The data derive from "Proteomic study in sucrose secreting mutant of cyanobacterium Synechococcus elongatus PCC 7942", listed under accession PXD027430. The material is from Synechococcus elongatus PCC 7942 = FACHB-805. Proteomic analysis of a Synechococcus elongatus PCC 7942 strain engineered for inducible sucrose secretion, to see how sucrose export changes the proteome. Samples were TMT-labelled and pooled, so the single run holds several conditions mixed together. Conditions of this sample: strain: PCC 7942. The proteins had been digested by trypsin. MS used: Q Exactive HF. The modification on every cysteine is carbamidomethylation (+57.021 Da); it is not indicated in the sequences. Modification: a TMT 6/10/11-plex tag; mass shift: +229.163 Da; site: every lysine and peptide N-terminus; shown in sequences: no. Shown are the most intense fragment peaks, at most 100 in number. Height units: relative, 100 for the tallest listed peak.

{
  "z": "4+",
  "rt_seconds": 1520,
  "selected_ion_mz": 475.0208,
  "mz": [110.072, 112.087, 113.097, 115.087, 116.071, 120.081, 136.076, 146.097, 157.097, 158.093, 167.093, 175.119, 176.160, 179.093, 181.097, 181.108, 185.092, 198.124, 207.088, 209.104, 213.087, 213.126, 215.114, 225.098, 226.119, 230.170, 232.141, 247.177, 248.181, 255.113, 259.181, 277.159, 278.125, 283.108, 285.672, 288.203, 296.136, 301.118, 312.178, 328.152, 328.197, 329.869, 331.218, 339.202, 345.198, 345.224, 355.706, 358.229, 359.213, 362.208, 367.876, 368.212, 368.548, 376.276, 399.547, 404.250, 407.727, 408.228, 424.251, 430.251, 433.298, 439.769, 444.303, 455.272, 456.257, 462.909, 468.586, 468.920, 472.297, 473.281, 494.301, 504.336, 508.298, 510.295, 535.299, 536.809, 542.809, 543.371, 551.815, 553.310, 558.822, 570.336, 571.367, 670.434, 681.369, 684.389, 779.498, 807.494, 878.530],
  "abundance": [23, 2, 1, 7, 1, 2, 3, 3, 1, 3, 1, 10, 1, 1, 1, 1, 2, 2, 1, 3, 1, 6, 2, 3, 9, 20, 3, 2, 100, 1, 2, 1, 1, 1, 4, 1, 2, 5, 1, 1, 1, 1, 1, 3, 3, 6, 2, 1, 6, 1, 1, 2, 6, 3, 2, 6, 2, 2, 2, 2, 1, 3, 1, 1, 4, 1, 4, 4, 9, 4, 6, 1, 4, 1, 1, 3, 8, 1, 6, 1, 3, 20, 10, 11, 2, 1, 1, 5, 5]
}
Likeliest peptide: ELVVHAHSPQPQIGR
How sure: 99%
Modified residues: only the fixed ones; Elemental formula: C81[13C]4H138N25[15N]O23; Intensity explained: 52%; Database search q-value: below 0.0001; Source protein: DNA-directed RNA polymerase subunit alpha (rpoA, Q31L30); Protein positions: 83-97; Measured neutral mass: 1896.054 Da
Annotated peaks:
| m/z | ion |
|---|---|
| 175.119 | y1+ |
| 232.141 | y2+ |
| 345.224 | y3+ |
| 473.281 | y4+ |
| 570.336 | y5+ |
| 285.672 | y5++ |
| 359.213 | b1+ |
| 472.297 | b2+ |
| 571.367 | b3+ |
| 670.434 | b4+ |
| 807.494 | b5+ |
| 404.250 | b5++ |
| 878.530 | b6+ |
| 439.769 | b6++ |
| 508.298 | b7++ |
| 339.202 | b7+++ |
| 551.815 | b8++ |
| 368.212 | b8+++ |
| 158.093 | y1-NH3+ |
| 215.114 | y2-NH3+ |
| 328.197 | y3-NH3+ |
| 455.272 | y4-H2O+ |
| 456.257 | y4-NH3+ |
| 553.310 | y5-NH3+ |
| 277.159 | y5-NH3++ |
| 681.369 | y6-NH3+ |
| 542.809 | b8-H2O++ |
| 331.218 | a1+ |
| 444.303 | a2+ |
| 543.371 | a3+ |
| 779.498 | a5+ |
| 157.097 | int. SP-CO |
| 181.108 | int. HA-CO |
| 185.092 | int. SP |
| 198.124 | int. PQ-CO |
| 207.088 | int. HS-H2O |
| 209.104 | int. HA |
| 225.098 | int. HS |
| 226.119 | int. PQ |
| 278.125 | int. AHS-H2O |
| 296.136 | int. AHS |
| 110.072 | immonium H |
| 112.087 | immonium R-NH3 |
| 230.170 | cleaved tag |